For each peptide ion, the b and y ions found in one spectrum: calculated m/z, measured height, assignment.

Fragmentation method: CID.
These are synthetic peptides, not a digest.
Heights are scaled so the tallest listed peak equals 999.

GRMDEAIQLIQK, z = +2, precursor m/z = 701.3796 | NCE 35
214.130	20	b2
275.171	110	y2
345.170	20	b3
387.184	70	b7²⁺
388.255	90	y3
407.263	10	y7²⁺
451.213	160	b8²⁺
460.197	320	b4
501.340	140	y4
507.755	210	b9²⁺
529.298	20	y9²⁺
564.298	50	b10²⁺
589.240	110	b5
594.818	80	y10²⁺
628.327	50	b11²⁺
629.398	120	y5
660.277	150	b6
672.869	20	y11²⁺
742.482	50	y6
773.361	350	b7
813.519	150	y7
901.420	529	b8
942.562	260	y8
1014.504	639	b9
1057.589	30	y9
1127.588	999	b10
1188.629	80	y10
1255.646	310	b11

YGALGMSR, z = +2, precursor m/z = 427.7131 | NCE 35
175.119	20	y1
221.092	290	b2
262.151	60	y2
292.129	400	b3
317.671	30	y6²⁺
393.191	100	y3
405.213	330	b4
450.213	999	y4
462.235	50	b5
563.297	420	y5
593.275	30	b6
634.334	290	y6
680.307	20	b7
691.356	140	y7

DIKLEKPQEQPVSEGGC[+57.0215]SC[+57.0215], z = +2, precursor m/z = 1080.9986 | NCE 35
357.213	10	b3
426.111	30	y3
470.297	90	b4
483.133	50	y4
540.154	120	y5
541.298	10	b9²⁺
599.340	170	b5
669.197	60	y6
727.435	150	b6
756.229	320	y7
811.425	20	b14²⁺
824.488	20	b7
839.936	20	b15²⁺
855.297	30	y8
868.447	20	b16²⁺
902.896	40	y16²⁺
948.462	70	b17²⁺
952.546	999	b8
966.943	190	y17²⁺
991.978	100	b18²⁺
1023.485	809	y18²⁺
1081.589	10	b9
1209.647	829	b10
1306.700	20	b11
1337.510	20	y12
1405.769	500	b12
1434.562	619	y13
1492.801	100	b13
1562.657	220	y14
1621.843	230	b14
1678.865	40	b15
1691.700	70	y15
1735.886	30	b16
1804.784	110	y16

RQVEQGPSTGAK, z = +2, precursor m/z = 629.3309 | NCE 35
218.150	155	y2
275.171	266	y3
285.167	111	b2
309.166	67	y7²⁺
376.219	355	y4
384.235	178	b3
398.209	133	b7²⁺
463.251	111	y5
487.251	67	y10²⁺
513.278	999	b4
520.760	178	b10²⁺
551.280	511	y11²⁺
556.278	133	b11²⁺
560.304	289	y6
617.325	955	y7
641.337	333	b5
698.358	555	b6
745.384	466	y8
795.411	222	b7
874.427	333	y9
882.443	377	b8
973.495	155	y10
983.490	355	b9
1040.512	244	b10
1101.553	222	y11
1111.549	777	b11

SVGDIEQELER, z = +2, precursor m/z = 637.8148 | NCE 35
187.108	50	b2
244.129	30	b3
304.162	170	y2
359.156	120	b4
417.246	170	y3
458.740	50	y7²⁺
472.240	180	b5
516.254	10	y8²⁺
544.765	450	y9²⁺
546.288	250	y4
594.299	60	y10²⁺
601.283	110	b6
674.347	440	y5
729.341	70	b7
803.389	919	y6
858.384	60	b8
916.473	310	y7
971.468	70	b9
1031.500	110	y8
1088.522	999	y9
1100.511	70	b10

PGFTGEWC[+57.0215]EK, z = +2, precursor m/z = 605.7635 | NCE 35
276.155	40	y2
302.150	210	b3
403.198	140	b4
404.668	10	y6²⁺
436.186	160	y3
460.219	50	b5
528.726	60	y8²⁺
557.237	30	y9²⁺
589.262	220	b6
622.265	420	y4
751.308	160	y5
775.341	100	b7
808.329	999	y6
909.377	839	y7
935.372	50	b8
1056.446	370	y8
1064.414	180	b9
1113.467	440	y9

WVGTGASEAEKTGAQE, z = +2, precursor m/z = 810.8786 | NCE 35
276.119	200	y2
286.155	141	b2
343.176	71	b3
347.156	282	y3
404.178	59	y4
444.224	71	b4
501.246	82	b5
505.225	247	y5
525.241	24	y10²⁺
558.770	47	b11²⁺
560.759	24	y11²⁺
572.283	176	b6
589.270	24	y12²⁺
609.293	12	b12²⁺
633.320	752	y6
637.804	59	b13²⁺
639.794	47	y13²⁺
659.315	400	b7
668.305	670	y14²⁺
673.323	118	b14²⁺
717.839	200	y15²⁺
737.352	835	b15²⁺
762.363	564	y7
788.357	176	b8
833.400	811	y8
859.394	106	b9
962.443	400	y9
988.437	341	b10
1049.475	870	y10
1116.532	376	b11
1120.512	494	y11
1177.533	517	y12
1217.580	235	b12
1274.601	270	b13
1278.581	188	y13
1335.602	999	y14
1345.638	646	b14
1434.671	35	y15